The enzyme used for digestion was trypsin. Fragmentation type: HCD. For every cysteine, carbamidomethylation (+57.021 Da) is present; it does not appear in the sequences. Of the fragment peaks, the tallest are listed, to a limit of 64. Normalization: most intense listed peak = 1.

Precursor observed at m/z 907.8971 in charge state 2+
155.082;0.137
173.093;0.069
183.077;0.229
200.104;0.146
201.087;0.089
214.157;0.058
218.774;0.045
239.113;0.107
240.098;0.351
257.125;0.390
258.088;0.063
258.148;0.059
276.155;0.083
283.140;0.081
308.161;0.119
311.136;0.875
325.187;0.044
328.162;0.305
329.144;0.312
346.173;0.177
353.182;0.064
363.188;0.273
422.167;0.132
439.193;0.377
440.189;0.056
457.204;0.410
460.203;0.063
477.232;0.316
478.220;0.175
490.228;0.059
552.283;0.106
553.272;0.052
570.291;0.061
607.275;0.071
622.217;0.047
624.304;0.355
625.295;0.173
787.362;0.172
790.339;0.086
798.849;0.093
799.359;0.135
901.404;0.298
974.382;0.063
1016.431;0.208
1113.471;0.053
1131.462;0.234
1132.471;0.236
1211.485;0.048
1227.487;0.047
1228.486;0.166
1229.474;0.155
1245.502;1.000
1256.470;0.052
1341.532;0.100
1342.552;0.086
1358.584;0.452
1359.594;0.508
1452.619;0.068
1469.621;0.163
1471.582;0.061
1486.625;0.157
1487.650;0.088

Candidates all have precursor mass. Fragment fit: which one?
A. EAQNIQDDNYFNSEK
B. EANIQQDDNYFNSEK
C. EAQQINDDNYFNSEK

The answer is C. Count the b and y ions that match: 13 for A, 11 for B and 16 for C.

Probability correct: 99%
Peaks accounted for:
276.155 → y2 +EK
363.188 → y3 +S
477.232 → y4 +N
624.304 → y5 +F
787.362 → y6 +Y
901.404 → y7 +N
1016.431 → y8 +D
1131.462 → y9 +D
1245.502 → y10 +N
1358.584 → y11 +I
201.087 → b2 +EA
329.144 → b3 +Q
457.204 → b4 +Q
570.291 → b5 +I
799.359 → b7 +ND
1452.619 → b12
258.148 → y2-H2O
460.203 → y4-NH3
607.275 → y5-NH3
1227.487 → y10-H2O
1228.486 → y10-NH3
1469.621 → y12-NH3
798.849 → y13-H2O^2
183.077 → b2-H2O
311.136 → b3-H2O
439.193 → b4-H2O
552.283 → b5-H2O
173.093 → a2
200.104 → int. AQ
257.125 → int. QQ
328.162 → int. AQQ
1132.471 → y9 13C
1359.594 → y11 13C